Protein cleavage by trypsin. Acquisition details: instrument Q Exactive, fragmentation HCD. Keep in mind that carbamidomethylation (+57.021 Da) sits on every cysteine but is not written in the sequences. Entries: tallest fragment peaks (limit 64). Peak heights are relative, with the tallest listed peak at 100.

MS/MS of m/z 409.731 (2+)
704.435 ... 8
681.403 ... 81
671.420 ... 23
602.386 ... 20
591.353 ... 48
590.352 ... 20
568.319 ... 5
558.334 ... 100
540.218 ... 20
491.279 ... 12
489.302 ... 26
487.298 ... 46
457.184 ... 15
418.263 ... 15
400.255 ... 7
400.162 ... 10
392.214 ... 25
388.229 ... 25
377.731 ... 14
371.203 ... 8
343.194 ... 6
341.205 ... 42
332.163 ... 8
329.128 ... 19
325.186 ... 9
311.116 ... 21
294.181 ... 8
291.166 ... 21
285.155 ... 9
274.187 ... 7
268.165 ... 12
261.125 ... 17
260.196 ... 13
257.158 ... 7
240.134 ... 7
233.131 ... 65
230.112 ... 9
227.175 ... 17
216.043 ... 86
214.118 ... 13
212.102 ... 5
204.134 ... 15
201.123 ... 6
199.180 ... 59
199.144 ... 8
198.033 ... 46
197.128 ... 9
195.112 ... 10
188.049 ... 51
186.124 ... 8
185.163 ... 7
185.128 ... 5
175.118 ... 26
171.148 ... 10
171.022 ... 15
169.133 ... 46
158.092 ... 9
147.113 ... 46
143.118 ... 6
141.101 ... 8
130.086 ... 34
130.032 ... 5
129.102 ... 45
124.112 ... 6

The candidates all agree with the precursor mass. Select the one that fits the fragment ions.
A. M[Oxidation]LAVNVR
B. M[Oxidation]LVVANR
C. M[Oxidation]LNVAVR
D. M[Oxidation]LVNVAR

Which one? A, M[Oxidation]LAVNVR.

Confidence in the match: very high
Annotation:
158.092 y(1)-NH3
175.118 y(1)
197.128 b(2)-CH4SO
233.131 a(2)
257.158 y(2)-NH3
261.125 b(2)
268.165 b(3)-CH4SO
274.187 y(2)
285.155 internal AVN
332.163 b(3)
371.203 y(3)-NH3
377.731 parent-CH4SO++
388.229 y(3)
487.298 y(4)
558.334 y(5)
671.420 y(6)